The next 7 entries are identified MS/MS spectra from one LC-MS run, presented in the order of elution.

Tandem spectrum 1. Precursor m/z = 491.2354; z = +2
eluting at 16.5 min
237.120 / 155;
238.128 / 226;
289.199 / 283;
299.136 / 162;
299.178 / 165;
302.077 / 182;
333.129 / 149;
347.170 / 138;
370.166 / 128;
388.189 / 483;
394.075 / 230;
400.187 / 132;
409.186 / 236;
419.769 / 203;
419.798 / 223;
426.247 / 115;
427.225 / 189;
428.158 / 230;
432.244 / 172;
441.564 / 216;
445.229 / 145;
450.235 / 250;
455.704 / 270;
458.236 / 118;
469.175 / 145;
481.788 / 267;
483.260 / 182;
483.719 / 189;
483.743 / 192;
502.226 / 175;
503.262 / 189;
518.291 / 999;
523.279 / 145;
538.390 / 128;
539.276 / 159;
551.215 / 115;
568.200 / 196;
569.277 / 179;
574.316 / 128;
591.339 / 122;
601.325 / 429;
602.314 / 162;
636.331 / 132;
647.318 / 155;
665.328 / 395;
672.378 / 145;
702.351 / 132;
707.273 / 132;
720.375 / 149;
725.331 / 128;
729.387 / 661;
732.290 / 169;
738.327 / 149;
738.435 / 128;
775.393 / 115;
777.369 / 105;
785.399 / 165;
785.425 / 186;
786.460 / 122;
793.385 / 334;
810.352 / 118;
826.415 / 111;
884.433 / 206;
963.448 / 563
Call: STQM[Oxidation]TELR (confidence 90%)
Modifications: oxidation on M4 | Calculated monoisotopic mass: 980.4597 Da | Mass error: -3.5 ppm | Matched intensity: 24% | Backbone bonds with an ion: 3 of 7 | Source protein: PspA/IM30 family regulatory protein (CCNA_02447, A0A0H3CC43) | Residues: 107-114 | Observed mass: 980.456 Da
Labelled peaks: 299.14 b3-H2O; 388.19 y6-H2O^2; 518.29 y4; 647.32 y5-H2O; 665.33 y5; 729.39 y6-CH4SO; 793.39 y6

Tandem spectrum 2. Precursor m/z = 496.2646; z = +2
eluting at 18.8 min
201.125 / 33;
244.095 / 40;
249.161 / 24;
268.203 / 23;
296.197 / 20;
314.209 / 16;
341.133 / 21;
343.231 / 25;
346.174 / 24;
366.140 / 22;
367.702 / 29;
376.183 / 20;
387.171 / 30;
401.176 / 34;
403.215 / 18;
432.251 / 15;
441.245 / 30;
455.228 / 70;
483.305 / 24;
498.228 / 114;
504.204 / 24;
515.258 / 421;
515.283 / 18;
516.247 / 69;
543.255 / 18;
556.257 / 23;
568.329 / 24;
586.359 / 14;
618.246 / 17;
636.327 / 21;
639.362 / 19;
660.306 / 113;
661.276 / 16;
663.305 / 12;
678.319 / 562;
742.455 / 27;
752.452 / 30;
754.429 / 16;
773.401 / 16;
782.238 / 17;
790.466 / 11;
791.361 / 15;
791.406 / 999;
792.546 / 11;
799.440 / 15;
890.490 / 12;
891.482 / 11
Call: TVIYPNER (confidence 99%)
Modifications: none | Calculated monoisotopic mass: 990.5134 Da | Mass error: +1.2 ppm | Matched intensity: 75% | Backbone bonds with an ion: 4 of 7 | Source protein: NADH-quinone oxidoreductase subunit I (nuoI, Q9A6Y4) | Residues: 34-41 | Observed mass: 990.515 Da
Labelled peaks: 201.13 b2; 244.10 internal NE; 296.20 b3-H2O; 314.21 b3; 401.18 y3-NH3; 498.23 y4-NH3; 515.26 y4; 660.31 y5-H2O; 678.32 y5; 773.40 y6-H2O; 791.41 y6; 890.49 y7

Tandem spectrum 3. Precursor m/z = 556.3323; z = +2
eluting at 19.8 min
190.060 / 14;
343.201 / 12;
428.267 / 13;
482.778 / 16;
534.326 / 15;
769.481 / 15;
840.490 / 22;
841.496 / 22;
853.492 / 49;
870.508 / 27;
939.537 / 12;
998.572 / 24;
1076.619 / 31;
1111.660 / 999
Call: LQTVLERPR (confidence 90%)
Modifications: none | Calculated monoisotopic mass: 1110.6509 Da | Mass error: -0.8 ppm | Matched intensity: 93% | Backbone bonds with an ion: 5 of 8 | Source protein: Homoserine dehydrogenase (CCNA_01447, A0A0H3C7Y3) | Residues: 414-422 | Observed mass: 1110.650 Da
Labelled peaks: 343.20 b3; 428.27 y3; 769.48 y6; 840.49 b7; 841.50 b7 13C; 853.49 y7-NH3; 870.51 y7; 998.57 y8; 1111.66 parent

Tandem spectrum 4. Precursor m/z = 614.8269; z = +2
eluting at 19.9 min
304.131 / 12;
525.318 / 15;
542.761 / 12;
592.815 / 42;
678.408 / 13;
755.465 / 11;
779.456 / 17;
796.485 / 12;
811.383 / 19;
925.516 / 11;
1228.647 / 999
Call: TMAETGLPRPR (confidence 90%)
Modifications: none | Calculated monoisotopic mass: 1227.6394 Da | Mass error: -0.1 ppm | Matched intensity: 93% | Backbone bonds with an ion: 3 of 10 | Source protein: 2,5-dioxovalerate dehydrogenase (CCNA_02881, A0A0H3CBS0) | Residues: 89-99 | Observed mass: 1227.639 Da
Labelled peaks: 304.13 b3; 525.32 y4; 678.41 y6-NH3; 779.46 y7-NH3; 796.49 y7; 925.52 y8; 1228.65 parent

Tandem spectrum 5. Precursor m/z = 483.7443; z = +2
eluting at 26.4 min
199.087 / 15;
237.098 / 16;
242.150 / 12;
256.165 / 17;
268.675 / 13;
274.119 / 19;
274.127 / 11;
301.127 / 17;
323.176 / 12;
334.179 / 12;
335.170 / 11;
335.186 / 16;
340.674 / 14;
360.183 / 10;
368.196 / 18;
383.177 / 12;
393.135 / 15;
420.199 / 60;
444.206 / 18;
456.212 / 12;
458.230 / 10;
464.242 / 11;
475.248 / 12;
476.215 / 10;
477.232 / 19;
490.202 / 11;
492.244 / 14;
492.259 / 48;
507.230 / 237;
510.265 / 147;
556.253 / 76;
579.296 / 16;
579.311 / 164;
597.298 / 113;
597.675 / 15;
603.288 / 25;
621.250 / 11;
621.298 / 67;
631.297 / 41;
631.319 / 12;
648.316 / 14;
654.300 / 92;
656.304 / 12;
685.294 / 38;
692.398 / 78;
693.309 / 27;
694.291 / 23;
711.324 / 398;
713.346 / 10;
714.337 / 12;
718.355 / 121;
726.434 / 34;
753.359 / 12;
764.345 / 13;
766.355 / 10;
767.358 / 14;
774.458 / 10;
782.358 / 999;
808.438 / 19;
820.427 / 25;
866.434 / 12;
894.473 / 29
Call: AIAGFSGGMR (confidence 99%)
Modifications: none | Calculated monoisotopic mass: 965.4753 Da | Mass error: -1.3 ppm | Matched intensity: 56% | Backbone bonds with an ion: 5 of 9 | Source protein: ABC transporter ATP-binding protein (CCNA_03681, A0A0H3CDR3) | Residues: 130-139 | Observed mass: 965.474 Da
Labelled peaks: 242.15 internal IAG; 256.17 b3; 420.20 y4; 490.20 y5-NH3; 507.23 y5; 654.30 y6; 693.31 y7-H2O; 694.29 y7-NH3; 711.32 y7; 764.35 y8-H2O; 782.36 y8

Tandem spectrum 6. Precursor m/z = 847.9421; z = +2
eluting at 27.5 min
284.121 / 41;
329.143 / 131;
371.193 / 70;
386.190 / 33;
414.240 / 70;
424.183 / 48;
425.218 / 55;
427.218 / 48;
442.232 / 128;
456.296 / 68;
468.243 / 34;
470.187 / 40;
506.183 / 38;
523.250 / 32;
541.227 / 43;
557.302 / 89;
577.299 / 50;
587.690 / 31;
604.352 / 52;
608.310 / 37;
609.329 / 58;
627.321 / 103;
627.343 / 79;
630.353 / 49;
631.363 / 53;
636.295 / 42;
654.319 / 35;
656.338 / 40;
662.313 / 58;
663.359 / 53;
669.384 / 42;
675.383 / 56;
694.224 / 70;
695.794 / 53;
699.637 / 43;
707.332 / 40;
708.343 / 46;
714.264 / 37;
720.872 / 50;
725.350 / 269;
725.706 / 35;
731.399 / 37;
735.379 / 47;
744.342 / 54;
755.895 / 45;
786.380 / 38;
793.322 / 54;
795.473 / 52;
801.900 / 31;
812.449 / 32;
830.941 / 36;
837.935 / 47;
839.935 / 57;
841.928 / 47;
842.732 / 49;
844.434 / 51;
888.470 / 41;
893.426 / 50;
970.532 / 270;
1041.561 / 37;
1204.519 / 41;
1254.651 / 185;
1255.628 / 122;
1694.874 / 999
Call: LAADAPDAPAATSSPIAR (confidence 90%)
Modifications: none | Calculated monoisotopic mass: 1693.8635 Da | Mass error: +3.6 ppm | Matched intensity: 49% | Backbone bonds with an ion: 8 of 17 | Source protein: ABC transporter ATP-binding protein (CCNA_01985, A0A0H3CAU5) | Residues: 274-291 | Observed mass: 1693.870 Da
Labelled peaks: 329.14 internal AADA; 371.19 b4; 442.23 b5; 456.30 y4; 523.25 internal PDAPAA; 627.32 y13^2; 630.35 y6; 636.30 b7-H2O; 654.32 b7; 707.33 b8-H2O; 725.35 b8; 731.40 y7; 893.43 b10; 970.53 y10; 1041.56 y11; 1694.87 parent

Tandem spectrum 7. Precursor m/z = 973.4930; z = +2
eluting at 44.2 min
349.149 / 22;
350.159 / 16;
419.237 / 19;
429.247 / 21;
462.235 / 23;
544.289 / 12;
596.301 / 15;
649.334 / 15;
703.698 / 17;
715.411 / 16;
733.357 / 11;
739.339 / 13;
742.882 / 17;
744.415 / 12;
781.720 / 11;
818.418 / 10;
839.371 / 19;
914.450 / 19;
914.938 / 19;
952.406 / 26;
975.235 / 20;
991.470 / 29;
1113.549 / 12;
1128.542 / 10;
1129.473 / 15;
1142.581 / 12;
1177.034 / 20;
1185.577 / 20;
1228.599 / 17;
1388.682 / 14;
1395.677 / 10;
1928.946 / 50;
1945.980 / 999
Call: SNFIVSIGHGTDEGLFPR (confidence 90%)
Modifications: none | Calculated monoisotopic mass: 1944.9694 Da | Mass error: +1.1 ppm | Matched intensity: 75% | Backbone bonds with an ion: 8 of 17 | Source protein: Putative NADH dehydrogenase/NAD(P)H nitroreductase CCNA_00059 (CCNA_00059, B8GXF0) | Residues: 165-182 | Observed mass: 1944.971 Da
Labelled peaks: 349.15 b3; 419.24 y3; 462.24 b4; 742.88 y14^2; 991.47 y9; 1113.55 b11; 1128.54 y10; 1185.58 y11; 1228.60 b12; 1945.98 parent

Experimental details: The sample was obtained from Caulobacter vibrioides NA1000. Enzyme used for proteolysis: trypsin. MS instrument: timsTOF Pro.